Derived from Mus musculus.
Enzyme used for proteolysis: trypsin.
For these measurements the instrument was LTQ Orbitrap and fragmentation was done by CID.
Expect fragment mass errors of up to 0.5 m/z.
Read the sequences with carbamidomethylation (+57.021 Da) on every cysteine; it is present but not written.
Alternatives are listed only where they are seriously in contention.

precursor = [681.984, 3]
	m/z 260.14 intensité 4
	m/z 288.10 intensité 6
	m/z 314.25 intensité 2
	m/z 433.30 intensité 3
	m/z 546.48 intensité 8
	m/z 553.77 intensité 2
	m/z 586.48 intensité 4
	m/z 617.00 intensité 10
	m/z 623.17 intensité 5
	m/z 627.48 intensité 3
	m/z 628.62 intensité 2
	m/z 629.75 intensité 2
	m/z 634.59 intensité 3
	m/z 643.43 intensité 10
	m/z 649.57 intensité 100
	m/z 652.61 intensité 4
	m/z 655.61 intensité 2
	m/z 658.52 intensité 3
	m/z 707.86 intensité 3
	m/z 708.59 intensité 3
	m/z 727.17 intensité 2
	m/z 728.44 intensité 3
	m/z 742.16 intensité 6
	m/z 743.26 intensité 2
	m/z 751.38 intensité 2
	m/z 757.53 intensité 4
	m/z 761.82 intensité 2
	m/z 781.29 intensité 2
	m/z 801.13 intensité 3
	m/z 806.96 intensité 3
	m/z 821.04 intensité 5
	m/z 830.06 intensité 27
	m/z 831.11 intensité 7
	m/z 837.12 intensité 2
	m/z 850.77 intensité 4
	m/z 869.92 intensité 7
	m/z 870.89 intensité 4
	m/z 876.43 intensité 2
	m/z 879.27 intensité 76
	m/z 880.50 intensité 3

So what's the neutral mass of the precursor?
Applying (m/z − 1.00728) × 3 yields 2042.930 Da.

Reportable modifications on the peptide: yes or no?
Yes, the following: phosphorylation on S8 and phosphorylation on T12.

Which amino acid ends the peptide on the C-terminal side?
R (arginine).

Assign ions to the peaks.
627.48 is y5, 546.48 is y9++, 629.75 is y10++ +S(+79.97), 707.86 is y11++ +R, 806.96 is y13++ +VV, 879.27 is y15++ +GS, 288.10 is b2 +TW, 830.06 is y15-H3PO4++, 837.12 is b15-H3PO4++, 260.14 is a2, 649.57 is prec-H3PO4+++

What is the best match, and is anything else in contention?
TWGSVVRS(+79.97)PEGT(+79.97)PQKVR
Chance of being right: 0.99

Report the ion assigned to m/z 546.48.
m/z 546.48 is labelled y9++, which refers to the last 9 residues (PEGTPQKVR), charge 2+.